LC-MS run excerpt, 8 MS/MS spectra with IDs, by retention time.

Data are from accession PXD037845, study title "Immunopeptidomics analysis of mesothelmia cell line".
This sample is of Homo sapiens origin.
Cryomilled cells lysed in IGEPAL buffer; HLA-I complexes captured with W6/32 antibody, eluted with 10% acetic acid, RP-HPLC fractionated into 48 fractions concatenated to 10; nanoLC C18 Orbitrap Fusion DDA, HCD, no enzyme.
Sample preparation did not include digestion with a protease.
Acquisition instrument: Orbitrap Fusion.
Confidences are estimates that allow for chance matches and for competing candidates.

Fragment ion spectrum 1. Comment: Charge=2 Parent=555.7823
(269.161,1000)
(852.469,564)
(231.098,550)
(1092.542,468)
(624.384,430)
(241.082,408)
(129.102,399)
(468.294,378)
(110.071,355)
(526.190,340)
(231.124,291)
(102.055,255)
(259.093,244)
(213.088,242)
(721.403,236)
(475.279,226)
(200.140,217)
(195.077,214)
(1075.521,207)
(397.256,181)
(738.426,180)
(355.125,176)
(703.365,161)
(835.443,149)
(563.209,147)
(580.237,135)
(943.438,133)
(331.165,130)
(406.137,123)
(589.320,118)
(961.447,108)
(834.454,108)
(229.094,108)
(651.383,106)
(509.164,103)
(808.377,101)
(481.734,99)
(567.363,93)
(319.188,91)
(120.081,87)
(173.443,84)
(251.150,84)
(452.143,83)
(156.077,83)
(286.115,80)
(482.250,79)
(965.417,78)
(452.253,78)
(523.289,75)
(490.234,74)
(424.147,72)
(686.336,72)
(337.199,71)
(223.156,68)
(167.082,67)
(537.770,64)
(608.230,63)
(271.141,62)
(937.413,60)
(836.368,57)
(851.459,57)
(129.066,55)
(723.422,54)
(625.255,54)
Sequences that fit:
1. EENNGVAKHI, 0.99
Identified fragments:
(269.161,1000) <y2+>
(852.469,564) <y8+>
(231.098,550) <a2+>
(1092.542,468) <unknown>
(624.384,430) <y6+>
(241.082,408) <b2-H2O+>
(129.102,399) <unknown>
(468.294,378) <y4+>
(110.071,355) <Imm-H>
(526.190,340) <b5-H2O+>
(231.124,291) <unknown>
(102.055,255) <a1+>
(259.093,244) <b2+>
(213.088,242) <unknown>
(721.403,236) <y7-NH3+>
(475.279,226) <unknown>
(200.140,217) <internal-AK>
(195.077,214) <unknown>
(1075.521,207) <unknown>
(397.256,181) <y3+>
(738.426,180) <y7+>
(355.125,176) <b3-H2O+>
(703.365,161) <unknown>
(835.443,149) <y8-NH3+>
(563.209,147) <unknown>
(580.237,135) <unknown>
(943.438,133) <unknown>
(331.165,130) <unknown>
(406.137,123) <unknown>
(589.320,118) <unknown>
(961.447,108) <b9-H2O+>
(834.454,108) <unknown>
(229.094,108) <internal-NN>
(651.383,106) <unknown>
(509.164,103) <unknown>
(808.377,101) <unknown>
(481.734,99) <unknown>
(567.363,93) <y5+>
(319.188,91) <unknown>
(120.081,87) <unknown>
(173.443,84) <unknown>
(251.150,84) <y2-H2O+>
(452.143,83) <unknown>
(156.077,83) <unknown>
(286.115,80) <internal-NNG>
(482.250,79) <y9-H2O++>
(965.417,78) <unknown>
(452.253,78) <unknown>
(523.289,75) <unknown>
(490.234,74) <b9++>
(424.147,72) <unknown>
(686.336,72) <unknown>
(337.199,71) <internal-AKH>
(223.156,68) <unknown>
(167.082,67) <unknown>
(537.770,64) <unknown>
(608.230,63) <unknown>
(271.141,62) <internal-NGV>
(937.413,60) <unknown>
(836.368,57) <unknown>
(851.459,57) <unknown>
(129.066,55) <unknown>
(723.422,54) <unknown>
(625.255,54) <b6-H2O+>
Probable second peptide in the scan: EEEAKAKGTF, charge 2, m/z 555.28; its peaks: y4+ 452.253, y5+ 523.289, y6+ 651.383, y8+ 851.459

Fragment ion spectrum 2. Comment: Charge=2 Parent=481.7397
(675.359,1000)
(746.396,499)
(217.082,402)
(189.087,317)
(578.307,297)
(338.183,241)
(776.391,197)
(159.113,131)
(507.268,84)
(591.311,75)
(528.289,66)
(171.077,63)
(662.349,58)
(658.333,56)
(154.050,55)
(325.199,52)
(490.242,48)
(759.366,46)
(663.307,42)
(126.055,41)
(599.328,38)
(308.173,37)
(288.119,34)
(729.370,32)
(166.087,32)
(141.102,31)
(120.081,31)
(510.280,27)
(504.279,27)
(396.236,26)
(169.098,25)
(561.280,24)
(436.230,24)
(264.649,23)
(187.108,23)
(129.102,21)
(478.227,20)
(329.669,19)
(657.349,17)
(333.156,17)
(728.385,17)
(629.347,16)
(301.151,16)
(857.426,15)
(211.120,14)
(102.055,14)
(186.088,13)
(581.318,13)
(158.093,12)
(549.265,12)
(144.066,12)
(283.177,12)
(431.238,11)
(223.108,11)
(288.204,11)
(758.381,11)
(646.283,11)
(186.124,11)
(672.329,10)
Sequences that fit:
1. SEAPARQGF, 0.99
Identified fragments:
(675.359,1000) <y6+>
(746.396,499) <y7+>
(217.082,402) <b2+>
(189.087,317) <a2+>
(578.307,297) <y5+>
(338.183,241) <y6++>
(776.391,197) <unknown>
(159.113,131) <unknown>
(507.268,84) <y4+>
(591.311,75) <unknown>
(528.289,66) <unknown>
(171.077,63) <unknown>
(662.349,58) <unknown>
(658.333,56) <y6-NH3+>
(154.050,55) <unknown>
(325.199,52) <internal-PAR>
(490.242,48) <y4-NH3+>
(759.366,46) <unknown>
(663.307,42) <unknown>
(126.055,41) <unknown>
(599.328,38) <unknown>
(308.173,37) <unknown>
(288.119,34) <b3+>
(729.370,32) <y7-NH3+>
(166.087,32) <y1+>
(141.102,31) <internal-AP-CO>
(120.081,31) <Imm-F>
(510.280,27) <internal-PARQG>
(504.279,27) <unknown>
(396.236,26) <internal-APAR>
(169.098,25) <internal-AP>
(561.280,24) <y5-NH3+>
(436.230,24) <unknown>
(264.649,23) <unknown>
(187.108,23) <unknown>
(129.102,21) <unknown>
(478.227,20) <unknown>
(329.669,19) <y6-NH3++>
(657.349,17) <unknown>
(333.156,17) <y3-H2O+>
(728.385,17) <unknown>
(629.347,16) <unknown>
(301.151,16) <unknown>
(857.426,15) <y8-H2O+>
(211.120,14) <unknown>
(102.055,14) <Imm-E>
(186.088,13) <internal-QG>
(581.318,13) <unknown>
(158.093,12) <internal-QG-CO>
(549.265,12) <unknown>
(144.066,12) <unknown>
(283.177,12) <unknown>
(431.238,11) <unknown>
(223.108,11) <y2+>
(288.204,11) <unknown>
(758.381,11) <unknown>
(646.283,11) <unknown>
(186.124,11) <unknown>
(672.329,10) <unknown>

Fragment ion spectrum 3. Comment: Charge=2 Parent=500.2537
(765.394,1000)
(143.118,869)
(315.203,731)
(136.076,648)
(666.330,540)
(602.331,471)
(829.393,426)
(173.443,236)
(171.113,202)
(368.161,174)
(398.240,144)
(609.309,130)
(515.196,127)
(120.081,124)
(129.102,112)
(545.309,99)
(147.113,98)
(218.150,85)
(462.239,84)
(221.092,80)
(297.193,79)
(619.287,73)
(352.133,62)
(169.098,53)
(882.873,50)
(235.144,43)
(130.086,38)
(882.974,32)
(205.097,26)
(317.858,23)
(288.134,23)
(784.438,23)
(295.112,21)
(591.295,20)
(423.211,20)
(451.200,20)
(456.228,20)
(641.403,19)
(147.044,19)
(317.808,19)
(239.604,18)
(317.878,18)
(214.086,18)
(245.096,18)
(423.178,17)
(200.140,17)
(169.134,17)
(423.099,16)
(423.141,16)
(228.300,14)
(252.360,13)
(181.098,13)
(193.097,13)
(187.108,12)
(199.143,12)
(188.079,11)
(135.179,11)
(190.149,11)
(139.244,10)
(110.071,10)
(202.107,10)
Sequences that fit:
1. AVYGFM(+15.99)PAK, 0.99
Identified fragments:
(765.394,1000) <y7-CH4SO+>
(143.118,869) <a2+>
(315.203,731) <y3+>
(136.076,648) <Imm-Y>
(666.330,540) <y6+>
(602.331,471) <y6-CH4SO+>
(829.393,426) <y7+>
(173.443,236) <unknown>
(171.113,202) <b2+>
(368.161,174) <internal-YGF>
(398.240,144) <y4-CH4SO+>
(609.309,130) <y5+>
(515.196,127) <internal-YGFM(+15.99)>
(120.081,124) <Imm-F>
(129.102,112) <y1-H2O+>
(545.309,99) <y5-CH4SO+>
(147.113,98) <y1+>
(218.150,85) <y2+>
(462.239,84) <y4+>
(221.092,80) <internal-YG>
(297.193,79) <y3-H2O+>
(619.287,73) <unknown>
(352.133,62) <internal-GFM(+15.99)>
(169.098,53) <internal-PA>
(882.873,50) <unknown>
(235.144,43) <unknown>
(130.086,38) <y1-NH3+>
(882.974,32) <unknown>
(205.097,26) <internal-GF>
(317.858,23) <unknown>
(288.134,23) <unknown>
(784.438,23) <unknown>
(295.112,21) <internal-FM(+15.99)>
(591.295,20) <unknown>
(423.211,20) <unknown>
(451.200,20) <unknown>
(456.228,20) <unknown>
(641.403,19) <unknown>
(147.044,19) <unknown>
(317.808,19) <unknown>
(239.604,18) <unknown>
(317.878,18) <unknown>
(214.086,18) <unknown>
(245.096,18) <internal-M(+15.99)P>
(423.178,17) <unknown>
(200.140,17) <y2-H2O+>
(169.134,17) <unknown>
(423.099,16) <unknown>
(423.141,16) <unknown>
(228.300,14) <unknown>
(252.360,13) <unknown>
(181.098,13) <unknown>
(193.097,13) <internal-YG-CO>
(187.108,12) <unknown>
(199.143,12) <unknown>
(188.079,11) <unknown>
(135.179,11) <unknown>
(190.149,11) <unknown>
(139.244,10) <unknown>
(110.071,10) <unknown>
(202.107,10) <unknown>

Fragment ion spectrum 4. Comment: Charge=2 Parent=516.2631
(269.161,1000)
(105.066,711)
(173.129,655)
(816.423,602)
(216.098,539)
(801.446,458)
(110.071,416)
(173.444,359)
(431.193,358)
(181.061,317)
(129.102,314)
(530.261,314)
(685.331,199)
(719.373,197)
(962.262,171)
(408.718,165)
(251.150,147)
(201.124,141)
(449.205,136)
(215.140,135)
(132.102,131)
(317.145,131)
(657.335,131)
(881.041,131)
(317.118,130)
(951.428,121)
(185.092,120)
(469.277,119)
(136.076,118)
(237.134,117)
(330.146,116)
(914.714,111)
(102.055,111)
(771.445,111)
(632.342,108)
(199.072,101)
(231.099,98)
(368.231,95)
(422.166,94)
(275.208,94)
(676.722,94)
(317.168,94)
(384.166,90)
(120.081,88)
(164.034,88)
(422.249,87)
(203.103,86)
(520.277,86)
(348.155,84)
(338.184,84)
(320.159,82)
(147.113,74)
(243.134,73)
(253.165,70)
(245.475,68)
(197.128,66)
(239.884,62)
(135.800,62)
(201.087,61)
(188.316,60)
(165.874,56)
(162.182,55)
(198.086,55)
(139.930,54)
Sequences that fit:
1. SQPSYTVHL, 0.99
Identified fragments:
(269.161,1000) <y2+>
(105.066,711) <unknown>
(173.129,655) <unknown>
(816.423,602) <y7+>
(216.098,539) <b2+>
(801.446,458) <unknown>
(110.071,416) <Imm-H>
(173.444,359) <unknown>
(431.193,358) <unknown>
(181.061,317) <unknown>
(129.102,314) <unknown>
(530.261,314) <unknown>
(685.331,199) <internal-PSYTVH>
(719.373,197) <y6+>
(962.262,171) <unknown>
(408.718,165) <y7++>
(251.150,147) <y2-H2O+>
(201.124,141) <unknown>
(449.205,136) <internal-PSYT>
(215.140,135) <unknown>
(132.102,131) <y1+>
(317.145,131) <unknown>
(657.335,131) <unknown>
(881.041,131) <unknown>
(317.118,130) <unknown>
(951.428,121) <unknown>
(185.092,120) <unknown>
(469.277,119) <y4+>
(136.076,118) <Imm-Y>
(237.134,117) <unknown>
(330.146,116) <internal-PSY-H2O>
(914.714,111) <unknown>
(102.055,111) <unknown>
(771.445,111) <unknown>
(632.342,108) <y5+>
(199.072,101) <b2-NH3+>
(231.099,98) <unknown>
(368.231,95) <y3+>
(422.166,94) <unknown>
(275.208,94) <unknown>
(676.722,94) <unknown>
(317.168,94) <unknown>
(384.166,90) <unknown>
(120.081,88) <unknown>
(164.034,88) <unknown>
(422.249,87) <unknown>
(203.103,86) <unknown>
(520.277,86) <unknown>
(348.155,84) <internal-PSY>
(338.184,84) <internal-TVH>
(320.159,82) <unknown>
(147.113,74) <unknown>
(243.134,73) <unknown>
(253.165,70) <unknown>
(245.475,68) <unknown>
(197.128,66) <unknown>
(239.884,62) <unknown>
(135.800,62) <unknown>
(201.087,61) <unknown>
(188.316,60) <unknown>
(165.874,56) <unknown>
(162.182,55) <unknown>
(198.086,55) <b2-H2O+>
(139.930,54) <unknown>

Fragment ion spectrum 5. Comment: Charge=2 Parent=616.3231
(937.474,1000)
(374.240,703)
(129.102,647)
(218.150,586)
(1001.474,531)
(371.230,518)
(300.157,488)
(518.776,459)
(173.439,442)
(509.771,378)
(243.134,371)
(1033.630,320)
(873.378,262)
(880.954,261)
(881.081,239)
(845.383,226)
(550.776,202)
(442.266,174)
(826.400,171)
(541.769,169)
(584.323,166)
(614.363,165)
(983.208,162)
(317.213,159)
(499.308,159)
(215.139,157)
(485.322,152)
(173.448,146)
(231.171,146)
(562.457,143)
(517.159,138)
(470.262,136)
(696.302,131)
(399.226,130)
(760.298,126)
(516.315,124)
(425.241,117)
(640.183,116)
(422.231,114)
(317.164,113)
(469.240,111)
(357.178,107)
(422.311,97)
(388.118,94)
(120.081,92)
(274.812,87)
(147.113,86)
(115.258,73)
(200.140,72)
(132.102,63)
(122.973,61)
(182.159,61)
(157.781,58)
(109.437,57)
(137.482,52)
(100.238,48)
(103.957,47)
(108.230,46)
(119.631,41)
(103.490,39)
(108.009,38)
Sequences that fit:
1. (-17.03)-QEM(+15.99)ESRLKVL, 0.90
Identified fragments:
(937.474,1000) <b8-CH4SO+>
(374.240,703) <unknown>
(129.102,647) <unknown>
(218.150,586) <unknown>
(1001.474,531) <b8+>
(371.230,518) <unknown>
(300.157,488) <unknown>
(518.776,459) <unknown>
(173.439,442) <unknown>
(509.771,378) <unknown>
(243.134,371) <unknown>
(1033.630,320) <unknown>
(873.378,262) <b7+>
(880.954,261) <unknown>
(881.081,239) <unknown>
(845.383,226) <a7+>
(550.776,202) <b9++>
(442.266,174) <unknown>
(826.400,171) <unknown>
(541.769,169) <b9-H2O++>
(584.323,166) <prec-CH4SO++>
(614.363,165) <unknown>
(983.208,162) <unknown>
(317.213,159) <unknown>
(499.308,159) <unknown>
(215.139,157) <unknown>
(485.322,152) <unknown>
(173.448,146) <unknown>
(231.171,146) <y2+>
(562.457,143) <unknown>
(517.159,138) <b4+>
(470.262,136) <unknown>
(696.302,131) <unknown>
(399.226,130) <unknown>
(760.298,126) <b6+>
(516.315,124) <unknown>
(425.241,117) <unknown>
(640.183,116) <unknown>
(422.231,114) <unknown>
(317.164,113) <unknown>
(469.240,111) <unknown>
(357.178,107) <unknown>
(422.311,97) <unknown>
(388.118,94) <b3+>
(120.081,92) <unknown>
(274.812,87) <unknown>
(147.113,86) <unknown>
(115.258,73) <unknown>
(200.140,72) <unknown>
(132.102,63) <y1+>
(122.973,61) <unknown>
(182.159,61) <unknown>
(157.781,58) <unknown>
(109.437,57) <unknown>
(137.482,52) <unknown>
(100.238,48) <unknown>
(103.957,47) <unknown>
(108.230,46) <unknown>
(119.631,41) <unknown>
(103.490,39) <unknown>
(108.009,38) <unknown>

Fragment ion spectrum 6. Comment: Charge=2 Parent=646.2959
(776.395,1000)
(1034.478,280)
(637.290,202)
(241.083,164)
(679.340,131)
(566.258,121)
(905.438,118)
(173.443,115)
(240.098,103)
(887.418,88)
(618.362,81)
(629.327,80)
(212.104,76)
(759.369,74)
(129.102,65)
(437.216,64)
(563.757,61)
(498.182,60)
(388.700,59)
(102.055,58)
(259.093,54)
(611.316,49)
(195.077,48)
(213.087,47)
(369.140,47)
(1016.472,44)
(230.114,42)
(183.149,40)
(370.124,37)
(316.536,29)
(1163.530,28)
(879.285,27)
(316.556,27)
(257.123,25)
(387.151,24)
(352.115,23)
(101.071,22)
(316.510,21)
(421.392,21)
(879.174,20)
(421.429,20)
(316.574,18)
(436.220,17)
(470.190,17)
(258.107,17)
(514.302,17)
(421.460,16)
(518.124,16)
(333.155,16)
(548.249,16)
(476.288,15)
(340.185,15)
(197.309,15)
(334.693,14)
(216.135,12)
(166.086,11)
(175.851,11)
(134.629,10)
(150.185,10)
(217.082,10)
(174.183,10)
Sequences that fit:
1. QEEEPLERDF, 0.99
Identified fragments:
(776.395,1000) <y6+>
(1034.478,280) <y8+>
(637.290,202) <prec-H2O++>
(241.083,164) <b2-NH3+>
(679.340,131) <y5+>
(566.258,121) <y4+>
(905.438,118) <y7+>
(173.443,115) <unknown>
(240.098,103) <b2-H2O+>
(887.418,88) <y7-H2O+>
(618.362,81) <unknown>
(629.327,80) <unknown>
(212.104,76) <unknown>
(759.369,74) <y6-NH3+>
(129.102,65) <unknown>
(437.216,64) <y3+>
(563.757,61) <b9++>
(498.182,60) <b4-H2O+>
(388.700,59) <y6++>
(102.055,58) <Imm-E>
(259.093,54) <internal-EE>
(611.316,49) <internal-PLERD>
(195.077,48) <unknown>
(213.087,47) <unknown>
(369.140,47) <b3-H2O+>
(1016.472,44) <y8-H2O+>
(230.114,42) <a2+>
(183.149,40) <unknown>
(370.124,37) <b3-NH3+>
(316.536,29) <unknown>
(1163.530,28) <y9+>
(879.285,27) <unknown>
(316.556,27) <unknown>
(257.123,25) <unknown>
(387.151,24) <b3+>
(352.115,23) <unknown>
(101.071,22) <a1+>
(316.510,21) <unknown>
(421.392,21) <unknown>
(879.174,20) <unknown>
(421.429,20) <unknown>
(316.574,18) <unknown>
(436.220,17) <unknown>
(470.190,17) <unknown>
(258.107,17) <b2+>
(514.302,17) <unknown>
(421.460,16) <unknown>
(518.124,16) <unknown>
(333.155,16) <unknown>
(548.249,16) <y4-H2O+>
(476.288,15) <unknown>
(340.185,15) <internal-EPL>
(197.309,15) <unknown>
(334.693,14) <unknown>
(216.135,12) <unknown>
(166.086,11) <y1+>
(175.851,11) <unknown>
(134.629,10) <unknown>
(150.185,10) <unknown>
(217.082,10) <unknown>
(174.183,10) <unknown>

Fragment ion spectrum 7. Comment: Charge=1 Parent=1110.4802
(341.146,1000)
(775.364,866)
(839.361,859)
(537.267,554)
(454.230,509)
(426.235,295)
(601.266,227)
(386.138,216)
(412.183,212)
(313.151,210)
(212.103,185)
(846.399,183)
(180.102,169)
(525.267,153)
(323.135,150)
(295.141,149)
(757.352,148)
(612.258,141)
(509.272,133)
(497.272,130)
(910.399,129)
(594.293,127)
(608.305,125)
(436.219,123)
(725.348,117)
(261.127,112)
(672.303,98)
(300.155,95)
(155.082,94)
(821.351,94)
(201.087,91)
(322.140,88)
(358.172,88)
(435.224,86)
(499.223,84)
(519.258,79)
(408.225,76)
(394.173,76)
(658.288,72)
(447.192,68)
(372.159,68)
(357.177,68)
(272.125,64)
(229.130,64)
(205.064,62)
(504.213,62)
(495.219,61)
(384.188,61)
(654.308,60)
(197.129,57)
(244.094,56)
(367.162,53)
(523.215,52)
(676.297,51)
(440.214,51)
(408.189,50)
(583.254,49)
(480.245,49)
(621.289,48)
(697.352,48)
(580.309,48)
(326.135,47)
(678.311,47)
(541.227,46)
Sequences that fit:
1. AEAPGGELM(+15.99)GY, 0.90
Identified fragments:
(341.146,1000) <unknown>
(775.364,866) <y8-CH4SO+>
(839.361,859) <y8+>
(537.267,554) <unknown>
(454.230,509) <unknown>
(426.235,295) <unknown>
(601.266,227) <unknown>
(386.138,216) <y3+>
(412.183,212) <unknown>
(313.151,210) <unknown>
(212.103,185) <unknown>
(846.399,183) <y9-CH4SO+>
(180.102,169) <unknown>
(525.267,153) <unknown>
(323.135,150) <unknown>
(295.141,149) <unknown>
(757.352,148) <unknown>
(612.258,141) <b7+>
(509.272,133) <unknown>
(497.272,130) <unknown>
(910.399,129) <y9+>
(594.293,127) <unknown>
(608.305,125) <unknown>
(436.219,123) <unknown>
(725.348,117) <b8+>
(261.127,112) <unknown>
(672.303,98) <unknown>
(300.155,95) <unknown>
(155.082,94) <unknown>
(821.351,94) <y8-H2O+>
(201.087,91) <b2+>
(322.140,88) <y3-CH4SO+>
(358.172,88) <unknown>
(435.224,86) <y4-CH4SO+>
(499.223,84) <y4+>
(519.258,79) <unknown>
(408.225,76) <unknown>
(394.173,76) <unknown>
(658.288,72) <unknown>
(447.192,68) <unknown>
(372.159,68) <unknown>
(357.177,68) <unknown>
(272.125,64) <b3+>
(229.130,64) <unknown>
(205.064,62) <unknown>
(504.213,62) <unknown>
(495.219,61) <unknown>
(384.188,61) <unknown>
(654.308,60) <unknown>
(197.129,57) <unknown>
(244.094,56) <unknown>
(367.162,53) <unknown>
(523.215,52) <unknown>
(676.297,51) <unknown>
(440.214,51) <unknown>
(408.189,50) <b5-H2O+>
(583.254,49) <unknown>
(480.245,49) <unknown>
(621.289,48) <y6-CH4SO+>
(697.352,48) <a8+>
(580.309,48) <unknown>
(326.135,47) <unknown>
(678.311,47) <y7-CH4SO+>
(541.227,46) <unknown>

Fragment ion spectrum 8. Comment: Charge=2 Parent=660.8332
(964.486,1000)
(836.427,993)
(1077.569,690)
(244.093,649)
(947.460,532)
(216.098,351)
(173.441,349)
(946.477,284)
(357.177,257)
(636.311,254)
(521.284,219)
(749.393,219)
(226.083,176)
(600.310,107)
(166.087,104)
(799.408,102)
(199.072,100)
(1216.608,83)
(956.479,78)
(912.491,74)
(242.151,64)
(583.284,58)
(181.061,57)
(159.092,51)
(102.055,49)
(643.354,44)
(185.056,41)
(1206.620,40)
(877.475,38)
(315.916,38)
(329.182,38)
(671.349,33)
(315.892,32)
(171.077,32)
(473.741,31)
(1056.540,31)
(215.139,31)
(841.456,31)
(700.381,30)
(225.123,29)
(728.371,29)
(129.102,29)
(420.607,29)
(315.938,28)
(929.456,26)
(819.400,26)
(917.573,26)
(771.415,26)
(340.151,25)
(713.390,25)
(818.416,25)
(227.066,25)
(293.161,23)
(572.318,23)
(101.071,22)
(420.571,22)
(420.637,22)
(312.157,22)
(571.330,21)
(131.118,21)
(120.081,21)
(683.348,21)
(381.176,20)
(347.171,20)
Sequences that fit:
1. NEIQSIDRQAF, 0.99
Identified fragments:
(964.486,1000) <y8+>
(836.427,993) <y7+>
(1077.569,690) <y9+>
(244.093,649) <b2+>
(947.460,532) <y8-NH3+>
(216.098,351) <a2+>
(173.441,349) <unknown>
(946.477,284) <y8-H2O+>
(357.177,257) <b3+>
(636.311,254) <y5+>
(521.284,219) <y4+>
(749.393,219) <y6+>
(226.083,176) <b2-H2O+>
(600.310,107) <unknown>
(166.087,104) <y1+>
(799.408,102) <unknown>
(199.072,100) <unknown>
(1216.608,83) <unknown>
(956.479,78) <b8+>
(912.491,74) <unknown>
(242.151,64) <internal-IQ>
(583.284,58) <unknown>
(181.061,57) <unknown>
(159.092,51) <unknown>
(102.055,49) <Imm-E>
(643.354,44) <unknown>
(185.056,41) <unknown>
(1206.620,40) <y10+>
(877.475,38) <unknown>
(315.916,38) <unknown>
(329.182,38) <a3+>
(671.349,33) <unknown>
(315.892,32) <unknown>
(171.077,32) <unknown>
(473.741,31) <y8-H2O++>
(1056.540,31) <unknown>
(215.139,31) <unknown>
(841.456,31) <unknown>
(700.381,30) <unknown>
(225.123,29) <unknown>
(728.371,29) <unknown>
(129.102,29) <unknown>
(420.607,29) <unknown>
(315.938,28) <unknown>
(929.456,26) <unknown>
(819.400,26) <y7-NH3+>
(917.573,26) <unknown>
(771.415,26) <unknown>
(340.151,25) <b3-NH3+>
(713.390,25) <unknown>
(818.416,25) <y7-H2O+>
(227.066,25) <b2-NH3+>
(293.161,23) <unknown>
(572.318,23) <unknown>
(101.071,22) <Imm-Q>
(420.571,22) <unknown>
(420.637,22) <unknown>
(312.157,22) <unknown>
(571.330,21) <unknown>
(131.118,21) <unknown>
(120.081,21) <Imm-F>
(683.348,21) <unknown>
(381.176,20) <unknown>
(347.171,20) <y3-H2O+>